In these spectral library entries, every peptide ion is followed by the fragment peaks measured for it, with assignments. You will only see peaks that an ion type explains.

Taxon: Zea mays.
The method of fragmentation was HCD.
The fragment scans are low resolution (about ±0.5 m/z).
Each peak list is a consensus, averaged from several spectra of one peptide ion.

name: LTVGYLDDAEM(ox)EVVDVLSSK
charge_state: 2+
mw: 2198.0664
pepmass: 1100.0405
Ion m/z & I & ion \\
197.2 & 4951 & b2-H2O+ \\
296.3 & 3328 & b3-H2O+ \\
371.3 & 4617 & b4+ \\
516.3 & 6001 & b5-H2O+ \\
630.5 & 1772 & y6-H2O+ or b6-NH3+ \\
648.4 & 10000 & y6+ \\
747.5 & 8325 & y7+ \\
762.5 & 1797 & b7+ \\
846.6 & 4641 & y8+ \\
957.7 & 1721 & y9-H2O+ \\
975.7 & 4280 & y9+ \\
1122.6 & 3767 & y10+ \\
1123.6 & 3198 & y10+ isotope \\
1251.7 & 4424 & y11+ \\
1252.7 & 2944 & y11+ isotope \\
1437.7 & 3608 & y13+ \\
1552.8 & 6353 & y14+ \\
1553.8 & 5366 & y14+ isotope \\
1665.9 & 3813 & y15+ \\
//
ID confidence: secure